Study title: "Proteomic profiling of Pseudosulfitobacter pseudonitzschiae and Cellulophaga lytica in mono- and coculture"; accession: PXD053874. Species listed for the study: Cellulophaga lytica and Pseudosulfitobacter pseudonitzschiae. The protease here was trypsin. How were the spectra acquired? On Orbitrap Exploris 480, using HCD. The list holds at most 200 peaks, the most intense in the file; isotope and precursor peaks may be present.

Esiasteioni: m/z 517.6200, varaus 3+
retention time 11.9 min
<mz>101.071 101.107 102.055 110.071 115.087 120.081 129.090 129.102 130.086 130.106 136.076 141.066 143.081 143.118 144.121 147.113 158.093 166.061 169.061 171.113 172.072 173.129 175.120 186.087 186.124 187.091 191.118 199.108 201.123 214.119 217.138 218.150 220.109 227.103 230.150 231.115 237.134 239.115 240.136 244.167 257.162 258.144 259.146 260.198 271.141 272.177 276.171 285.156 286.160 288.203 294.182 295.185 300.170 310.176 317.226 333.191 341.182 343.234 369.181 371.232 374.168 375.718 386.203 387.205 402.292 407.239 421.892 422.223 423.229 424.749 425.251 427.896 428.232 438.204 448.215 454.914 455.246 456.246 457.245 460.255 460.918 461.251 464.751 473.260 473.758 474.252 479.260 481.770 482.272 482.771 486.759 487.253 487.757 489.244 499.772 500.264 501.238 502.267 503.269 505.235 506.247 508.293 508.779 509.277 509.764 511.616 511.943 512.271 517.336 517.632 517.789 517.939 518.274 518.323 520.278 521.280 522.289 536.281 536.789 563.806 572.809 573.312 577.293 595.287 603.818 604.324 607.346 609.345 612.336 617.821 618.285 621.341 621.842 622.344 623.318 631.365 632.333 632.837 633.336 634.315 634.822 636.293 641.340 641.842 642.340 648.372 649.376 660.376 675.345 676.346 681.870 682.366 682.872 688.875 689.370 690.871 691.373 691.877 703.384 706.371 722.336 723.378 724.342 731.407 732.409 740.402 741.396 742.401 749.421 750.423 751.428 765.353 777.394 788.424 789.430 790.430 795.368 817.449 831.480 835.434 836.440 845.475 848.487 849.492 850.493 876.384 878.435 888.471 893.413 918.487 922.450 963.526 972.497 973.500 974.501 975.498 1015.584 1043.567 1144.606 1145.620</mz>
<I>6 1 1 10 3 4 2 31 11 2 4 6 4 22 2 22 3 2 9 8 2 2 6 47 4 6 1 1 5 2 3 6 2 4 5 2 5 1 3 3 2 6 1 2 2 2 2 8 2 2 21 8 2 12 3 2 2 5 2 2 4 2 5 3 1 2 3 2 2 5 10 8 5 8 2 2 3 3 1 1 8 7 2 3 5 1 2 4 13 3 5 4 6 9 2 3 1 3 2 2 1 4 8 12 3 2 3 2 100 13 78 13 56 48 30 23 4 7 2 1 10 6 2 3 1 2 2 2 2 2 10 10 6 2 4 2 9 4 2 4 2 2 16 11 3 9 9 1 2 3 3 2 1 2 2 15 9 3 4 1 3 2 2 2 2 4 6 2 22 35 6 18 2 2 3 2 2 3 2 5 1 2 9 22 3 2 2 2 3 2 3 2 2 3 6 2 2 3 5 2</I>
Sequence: GIVHTTLRHPEYK (almost certain)
Modifications: none
Elemental formula: C70H111N21O19
Calculated monoisotopic mass: 1549.8365 Da
Precursor error: +1.1 ppm
Matched intensity: 22%
Bond coverage: 7 of 12
Source protein: Phospholipid/glycerol acyltransferase (Celly_1752, F0RBF4)
Species: Cellulophaga lytica
Measured neutral mass: 1549.838 Da
Order taken from the database: G1-I2, T6-H9, P10-E11
Fragment assignments:
147.113	y1
310.176	y2
1043.567	y8
1144.606	y9
572.809	y9++
641.340	y10++
427.896	y10+++
690.871	y11++
460.918	y11+++
171.113	b2
407.239	b4
508.293	b5
1015.584	b9
621.341	b11++
129.102	y1-H2O
130.086	y1-NH3
563.806	y9-H2O++
632.333	y10-H2O++
681.870	y11-H2O++
612.336	b11-H2O++
143.118	a2
511.616	precursor-H2O+++
511.943	precursor-NH3+++
101.107	imm(K)
102.055	imm(E)
110.071	imm(H)
136.076	imm(Y)
130.106	y1-H2O iso1
144.121	a2 iso1
428.232	y10+++ iso1
461.251	y11+++ iso1
573.312	y9++ iso1
621.842	b11++ iso1
622.344	b11++ iso2
632.837	y10-H2O++ iso1
633.336	y10-H2O++ iso2
641.842	y10++ iso1
642.340	y10++ iso2
682.366	y11-H2O++ iso1
682.872	y11-H2O++ iso2
691.373	y11++ iso1
691.877	y11++ iso2
Likely co-fragmented peptide: ANVTKPEFK, 2+, precursor 517.29. Ions: b2 186.087, b3 285.156, y2 294.182, b4 386.203, y4 520.278, y5 648.372, y6 749.421, y7 848.487